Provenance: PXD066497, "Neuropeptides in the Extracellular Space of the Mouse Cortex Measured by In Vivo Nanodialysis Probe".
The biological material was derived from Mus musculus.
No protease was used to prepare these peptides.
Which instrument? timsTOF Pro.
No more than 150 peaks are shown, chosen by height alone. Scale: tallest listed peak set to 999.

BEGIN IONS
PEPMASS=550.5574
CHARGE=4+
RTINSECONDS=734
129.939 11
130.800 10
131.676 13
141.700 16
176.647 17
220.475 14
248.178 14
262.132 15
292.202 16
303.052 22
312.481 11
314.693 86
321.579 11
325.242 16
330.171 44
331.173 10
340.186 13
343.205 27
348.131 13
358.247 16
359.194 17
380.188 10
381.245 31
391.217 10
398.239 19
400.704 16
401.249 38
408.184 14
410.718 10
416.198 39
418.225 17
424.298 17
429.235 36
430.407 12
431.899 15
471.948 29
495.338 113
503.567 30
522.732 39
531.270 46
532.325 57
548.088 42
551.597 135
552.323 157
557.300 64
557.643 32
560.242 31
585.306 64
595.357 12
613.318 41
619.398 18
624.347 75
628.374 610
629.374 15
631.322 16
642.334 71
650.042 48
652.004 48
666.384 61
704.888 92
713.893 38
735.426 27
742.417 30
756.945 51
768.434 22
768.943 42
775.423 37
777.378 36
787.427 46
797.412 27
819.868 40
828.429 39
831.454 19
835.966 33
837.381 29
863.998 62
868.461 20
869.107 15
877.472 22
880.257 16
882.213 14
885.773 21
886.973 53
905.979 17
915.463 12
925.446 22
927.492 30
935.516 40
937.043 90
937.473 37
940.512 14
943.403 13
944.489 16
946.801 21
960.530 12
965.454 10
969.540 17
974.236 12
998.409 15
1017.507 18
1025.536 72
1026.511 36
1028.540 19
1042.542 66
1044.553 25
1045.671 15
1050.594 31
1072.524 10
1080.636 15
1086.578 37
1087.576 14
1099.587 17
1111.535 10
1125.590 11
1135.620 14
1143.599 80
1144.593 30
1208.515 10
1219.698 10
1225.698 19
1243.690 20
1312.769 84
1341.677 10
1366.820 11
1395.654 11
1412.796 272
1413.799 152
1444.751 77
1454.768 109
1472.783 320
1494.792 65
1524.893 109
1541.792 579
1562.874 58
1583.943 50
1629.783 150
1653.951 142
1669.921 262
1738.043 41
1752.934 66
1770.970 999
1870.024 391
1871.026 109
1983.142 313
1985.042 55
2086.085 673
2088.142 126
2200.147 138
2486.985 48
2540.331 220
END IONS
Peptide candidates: {"ICIVTKEGIREETVPLRKD": "99%"}
Formula: C95H167N27O30S
Monoisotopic mass: 2198.2093 Da
Explained intensity: 41%
Taxon: Mus musculus
Neutral mass: 2198.200 Da
Order taken from the database: I1-C2, K6-E7, G8-R10, E11-T13, P15-R17, K18-D19
Peak annotations: 628.374 is y5, 314.693 is y5++, 1086.578 is y9, 1412.796 is y12, 1669.921 is y14, 1770.970 is y15, 1870.024 is y16, 935.516 is y16++, 1983.142 is y17, 787.427 is b7, 1472.783 is b13, 969.540 is b17++, 613.318 is y10-NH3++, 1752.934 is y15-H2O, 877.472 is y15-NH3++, 940.512 is b9-NH3, 1454.768 is b13-H2O, 960.530 is b17-H2O++, 359.194 is internal-TKE, 495.338 is internal-PLRK, 629.374 is y5 13C, 1087.576 is y9 13C, 1413.799 is y12 13C, 1871.026 is y16 13C